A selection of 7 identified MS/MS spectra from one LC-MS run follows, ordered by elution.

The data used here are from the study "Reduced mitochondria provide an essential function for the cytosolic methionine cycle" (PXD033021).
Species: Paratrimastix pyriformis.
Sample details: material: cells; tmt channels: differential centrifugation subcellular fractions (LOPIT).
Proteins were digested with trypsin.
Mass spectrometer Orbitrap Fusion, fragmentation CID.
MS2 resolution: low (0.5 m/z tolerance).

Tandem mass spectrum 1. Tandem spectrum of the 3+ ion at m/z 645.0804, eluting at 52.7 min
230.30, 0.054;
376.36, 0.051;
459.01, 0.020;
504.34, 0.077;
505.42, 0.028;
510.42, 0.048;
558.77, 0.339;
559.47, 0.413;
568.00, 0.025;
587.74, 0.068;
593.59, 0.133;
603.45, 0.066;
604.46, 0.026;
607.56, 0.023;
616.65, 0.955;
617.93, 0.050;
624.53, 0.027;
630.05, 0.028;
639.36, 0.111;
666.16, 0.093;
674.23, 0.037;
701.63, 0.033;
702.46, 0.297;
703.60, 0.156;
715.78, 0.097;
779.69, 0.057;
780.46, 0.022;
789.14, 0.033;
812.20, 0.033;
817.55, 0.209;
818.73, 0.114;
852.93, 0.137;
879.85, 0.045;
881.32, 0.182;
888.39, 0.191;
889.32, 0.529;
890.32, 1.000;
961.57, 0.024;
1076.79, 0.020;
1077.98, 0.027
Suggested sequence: (+229.16)-K(+229.16)K(+229.16)GDDVVQK(+229.16) [99%]
PTMs: a TMT 6/10/11-plex tag on the N-terminus, a TMT 6/10/11-plex tag on K1, a TMT 6/10/11-plex tag on K2 and a TMT 6/10/11-plex tag on K9
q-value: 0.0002
Annotation: 376.36 = y1; 504.34 = y2; 505.42 = y2+i; 558.77 = b4(2+); 559.47 = a1; 603.45 = y3; 604.46 = y3+i; 607.56 = b5-H2O(2+); 616.65 = b5(2+); 639.36 = p-H2O(3+); 666.16 = b6(2+); 674.23 = y8(2+); 702.46 = y4; 703.60 = y4+i; 715.78 = b7(2+); 779.69 = b8(2+); 817.55 = y5; 818.73 = y5+i

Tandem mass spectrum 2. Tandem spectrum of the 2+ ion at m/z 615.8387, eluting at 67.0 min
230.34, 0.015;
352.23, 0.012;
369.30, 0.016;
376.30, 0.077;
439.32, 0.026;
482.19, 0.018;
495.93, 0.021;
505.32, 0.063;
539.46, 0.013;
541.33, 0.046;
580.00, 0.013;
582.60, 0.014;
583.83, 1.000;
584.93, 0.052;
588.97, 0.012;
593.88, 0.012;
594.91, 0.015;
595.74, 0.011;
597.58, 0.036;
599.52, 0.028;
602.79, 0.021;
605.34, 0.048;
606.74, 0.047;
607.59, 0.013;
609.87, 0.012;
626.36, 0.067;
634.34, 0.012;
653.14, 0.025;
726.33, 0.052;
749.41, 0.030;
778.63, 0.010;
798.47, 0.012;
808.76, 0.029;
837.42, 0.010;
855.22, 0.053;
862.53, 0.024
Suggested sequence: (+229.16)-M(+15.99)LDSVAPPR [90%]
PTMs: a TMT 6/10/11-plex tag on the N-terminus and oxidation on M1
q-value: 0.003
Annotation: 605.34 = b3; 626.36 = y6; 862.53 = b6

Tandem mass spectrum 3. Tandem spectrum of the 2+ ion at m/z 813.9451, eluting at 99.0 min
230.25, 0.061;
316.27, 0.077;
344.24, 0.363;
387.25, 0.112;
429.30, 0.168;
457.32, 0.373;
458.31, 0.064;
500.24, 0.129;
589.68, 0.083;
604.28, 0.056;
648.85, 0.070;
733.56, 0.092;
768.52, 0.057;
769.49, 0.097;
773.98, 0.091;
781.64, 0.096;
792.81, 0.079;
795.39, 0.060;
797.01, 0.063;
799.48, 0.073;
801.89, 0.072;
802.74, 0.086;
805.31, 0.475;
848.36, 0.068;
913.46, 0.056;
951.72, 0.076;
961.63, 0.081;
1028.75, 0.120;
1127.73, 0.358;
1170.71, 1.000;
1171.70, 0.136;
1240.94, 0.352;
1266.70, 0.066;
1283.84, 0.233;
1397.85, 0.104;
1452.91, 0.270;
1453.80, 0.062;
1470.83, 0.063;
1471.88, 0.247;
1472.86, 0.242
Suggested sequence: (+229.16)-NLPC(+57.02)NSLVLPDR [99%]
PTMs: a TMT 6/10/11-plex tag on the N-terminus and carbamidomethylation on C4
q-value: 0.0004
Annotation: 316.27 = a1; 344.24 = b1; 387.25 = y3; 429.30 = a2; 457.32 = b2; 458.31 = b2+i; 500.24 = y4; 781.64 = y7-H2O; 799.48 = y7; 805.31 = p-H2O(2+); 913.46 = y8; 1028.75 = b7; 1127.73 = b8; 1170.71 = y10; 1171.70 = y10+i; 1240.94 = b9; 1266.70 = y11-NH3; 1283.84 = y11; 1452.91 = b11; 1453.80 = b11+i

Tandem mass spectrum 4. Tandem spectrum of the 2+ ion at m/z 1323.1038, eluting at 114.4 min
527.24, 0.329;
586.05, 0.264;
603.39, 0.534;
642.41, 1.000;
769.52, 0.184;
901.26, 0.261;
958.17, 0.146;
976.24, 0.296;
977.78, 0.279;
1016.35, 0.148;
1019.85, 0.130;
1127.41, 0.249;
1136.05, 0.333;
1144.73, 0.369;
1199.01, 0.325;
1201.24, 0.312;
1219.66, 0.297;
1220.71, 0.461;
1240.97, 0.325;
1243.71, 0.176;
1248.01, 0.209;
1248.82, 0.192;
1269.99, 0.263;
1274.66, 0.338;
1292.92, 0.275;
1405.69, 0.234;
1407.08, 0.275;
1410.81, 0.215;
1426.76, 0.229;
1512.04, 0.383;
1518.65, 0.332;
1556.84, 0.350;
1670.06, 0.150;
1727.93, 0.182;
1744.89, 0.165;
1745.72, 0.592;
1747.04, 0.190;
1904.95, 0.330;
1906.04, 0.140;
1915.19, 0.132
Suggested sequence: (+229.16)-EPADVC(+57.02)PELGEENPFEAGNADR [90%]
PTMs: a TMT 6/10/11-plex tag on the N-terminus and carbamidomethylation on C6
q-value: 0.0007
Annotation: 527.24 = b3; 603.39 = y6; 642.41 = b4; 901.26 = b6; 976.24 = y9; 1127.41 = b8; 1219.66 = y11; 1240.97 = b9; 1405.69 = y13; 1426.76 = b11; 1518.65 = y14; 1670.06 = b13; 1727.93 = y16-NH3; 1744.89 = y16; 1904.95 = y17; 1906.04 = y17+i

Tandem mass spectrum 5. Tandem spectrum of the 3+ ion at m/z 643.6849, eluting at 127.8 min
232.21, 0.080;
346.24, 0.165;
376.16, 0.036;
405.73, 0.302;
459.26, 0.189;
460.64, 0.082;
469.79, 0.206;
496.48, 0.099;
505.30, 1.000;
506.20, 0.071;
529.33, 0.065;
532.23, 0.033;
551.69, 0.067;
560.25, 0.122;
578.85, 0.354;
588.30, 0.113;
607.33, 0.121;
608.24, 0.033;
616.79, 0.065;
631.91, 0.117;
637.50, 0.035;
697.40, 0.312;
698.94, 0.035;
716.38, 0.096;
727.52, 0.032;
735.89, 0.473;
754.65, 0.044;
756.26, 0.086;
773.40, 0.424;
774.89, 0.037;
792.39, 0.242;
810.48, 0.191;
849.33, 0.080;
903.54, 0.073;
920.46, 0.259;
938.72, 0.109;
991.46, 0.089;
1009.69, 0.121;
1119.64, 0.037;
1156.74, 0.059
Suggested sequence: (+229.16)-LADPALQAFGQELNGR [99%]
PTMs: a TMT 6/10/11-plex tag on the N-terminus
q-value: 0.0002
Annotation: 232.21 = y2; 346.24 = y3; 405.73 = b6(2+); 459.26 = y4; 460.64 = y8(2+); 469.79 = b7(2+); 496.48 = y9(2+) or b8-H2O(2+); 505.30 = b8(2+); 529.33 = b3; 560.25 = y10(2+); 578.85 = b9(2+); 588.30 = y5; 607.33 = b10(2+); 616.79 = y11(2+); 697.40 = b5; 716.38 = y6; 735.89 = b12(2+); 773.40 = y7; 792.39 = b13(2+) or b6-H2O; 810.48 = b6; 849.33 = b14(2+); 920.46 = y8; 991.46 = y9; 1009.69 = b8; 1119.64 = y10; 1156.74 = b9

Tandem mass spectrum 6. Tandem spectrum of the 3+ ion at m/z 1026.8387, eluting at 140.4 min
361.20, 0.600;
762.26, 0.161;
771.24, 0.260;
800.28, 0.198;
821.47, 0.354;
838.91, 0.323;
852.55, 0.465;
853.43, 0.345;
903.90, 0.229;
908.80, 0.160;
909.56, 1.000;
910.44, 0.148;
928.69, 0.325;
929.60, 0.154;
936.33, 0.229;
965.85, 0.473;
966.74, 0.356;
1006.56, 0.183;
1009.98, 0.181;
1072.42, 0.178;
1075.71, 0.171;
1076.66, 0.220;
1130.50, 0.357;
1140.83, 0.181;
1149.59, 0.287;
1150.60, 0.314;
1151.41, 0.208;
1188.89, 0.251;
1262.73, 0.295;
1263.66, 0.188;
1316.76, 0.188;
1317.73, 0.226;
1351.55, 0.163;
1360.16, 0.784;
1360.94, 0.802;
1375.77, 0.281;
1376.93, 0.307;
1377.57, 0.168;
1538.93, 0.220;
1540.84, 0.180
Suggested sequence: (+229.16)-GAAEIEAGFLQSHYLINVDSEEDWR [99%]
PTMs: a TMT 6/10/11-plex tag on the N-terminus
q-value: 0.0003
Annotation: 361.20 = y2; 762.26 = b13-H2O(2+); 771.24 = b13(2+); 821.47 = y6; 852.55 = b14(2+); 928.69 = b8; 929.60 = b8+i; 936.33 = y7; 965.85 = b16(2+); 1072.42 = b18(2+); 1075.71 = b9; 1149.59 = y9; 1188.89 = b10; 1262.73 = y10; 1263.66 = y10+i; 1316.76 = b11; 1360.94 = y23(2+); 1375.77 = y11; 1538.93 = y12; 1540.84 = b13

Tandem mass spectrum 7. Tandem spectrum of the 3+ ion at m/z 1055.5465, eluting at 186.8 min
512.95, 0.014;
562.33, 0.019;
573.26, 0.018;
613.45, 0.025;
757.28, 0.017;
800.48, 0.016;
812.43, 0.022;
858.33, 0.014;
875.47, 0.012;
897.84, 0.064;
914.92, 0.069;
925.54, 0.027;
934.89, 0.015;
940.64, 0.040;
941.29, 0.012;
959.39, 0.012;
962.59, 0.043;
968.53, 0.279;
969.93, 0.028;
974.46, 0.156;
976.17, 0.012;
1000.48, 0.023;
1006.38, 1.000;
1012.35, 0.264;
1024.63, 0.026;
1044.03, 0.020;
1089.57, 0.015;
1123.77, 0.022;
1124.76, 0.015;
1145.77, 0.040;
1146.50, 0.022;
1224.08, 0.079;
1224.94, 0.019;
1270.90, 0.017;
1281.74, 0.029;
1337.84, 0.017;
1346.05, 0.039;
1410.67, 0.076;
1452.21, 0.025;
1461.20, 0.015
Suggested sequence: (+229.16)-DLDPAAIVVFNQSDIGEYLRDEETLI [90%]
PTMs: a TMT 6/10/11-plex tag on the N-terminus
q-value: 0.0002
Annotation: 812.43 = b6; 925.54 = b7; 974.46 = b24(3+); 1006.38 = b8-H2O; 1012.35 = y17-H2O(2+); 1024.63 = b8; 1123.77 = b9; 1124.76 = b9+i; 1145.77 = b19(2+)